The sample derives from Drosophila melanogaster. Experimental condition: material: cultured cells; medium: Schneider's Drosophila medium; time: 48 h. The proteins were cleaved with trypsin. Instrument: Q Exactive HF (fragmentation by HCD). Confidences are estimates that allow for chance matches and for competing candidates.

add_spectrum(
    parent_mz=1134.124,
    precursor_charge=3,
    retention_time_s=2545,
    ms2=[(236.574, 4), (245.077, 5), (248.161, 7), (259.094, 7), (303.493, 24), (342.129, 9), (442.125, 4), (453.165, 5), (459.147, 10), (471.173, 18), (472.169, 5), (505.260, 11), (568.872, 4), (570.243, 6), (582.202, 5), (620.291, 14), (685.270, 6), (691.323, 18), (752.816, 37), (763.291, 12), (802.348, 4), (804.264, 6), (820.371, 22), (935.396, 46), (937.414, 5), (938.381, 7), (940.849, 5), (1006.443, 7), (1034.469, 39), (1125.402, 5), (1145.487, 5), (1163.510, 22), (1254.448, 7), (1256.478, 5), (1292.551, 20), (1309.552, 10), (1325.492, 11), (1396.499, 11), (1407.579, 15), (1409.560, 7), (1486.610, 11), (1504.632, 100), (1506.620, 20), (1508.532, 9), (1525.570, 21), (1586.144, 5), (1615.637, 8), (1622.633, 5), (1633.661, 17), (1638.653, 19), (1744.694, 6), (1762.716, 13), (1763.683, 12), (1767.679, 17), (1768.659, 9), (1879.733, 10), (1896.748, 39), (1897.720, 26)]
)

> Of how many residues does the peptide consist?
30 amino acid residues.

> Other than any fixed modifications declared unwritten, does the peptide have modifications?
No modifications to list.

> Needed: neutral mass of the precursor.
Computed: 3399.350 Da. Method: (m/z − 1.00728) × 3.

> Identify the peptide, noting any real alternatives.
NDNDETDSPHEAAEIEEPDEEVDEADQETK
Match confidence: 99%
Other contenders: -

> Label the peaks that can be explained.
1504.632  y13
935.396  y8
1896.748  b17
1034.469  y9
752.816  y13++
820.371  y7
1163.510  y10
1525.570  b14
1292.551  y11
1638.653  b15
691.323  y6
471.173  internal-EEPD
1633.661  y14
1767.679  b16
1407.579  y12
620.291  y5
1762.716  y15
763.291  b14++
505.260  y4
1486.610  y13-H2O
1325.492  b12
459.147  b4
1879.733  b17-NH3
1508.532  b14-NH3
342.129  internal-EPD
1615.637  y14-H2O
259.094  internal-EE
248.161  y2
1254.448  b11
570.243  internal-PDEEV
685.270  internal-PDEEVD
804.264  b7
1744.694  y15-H2O
1145.487  y10-H2O
245.077  internal-DE
1125.402  b10
1586.144  y28++
802.348  y7-H2O
442.125  b4-NH3

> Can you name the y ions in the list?
y2, y4, y5, y6, y7, y8, y9, y10, y11, y12, y13, y14, y15 and y28.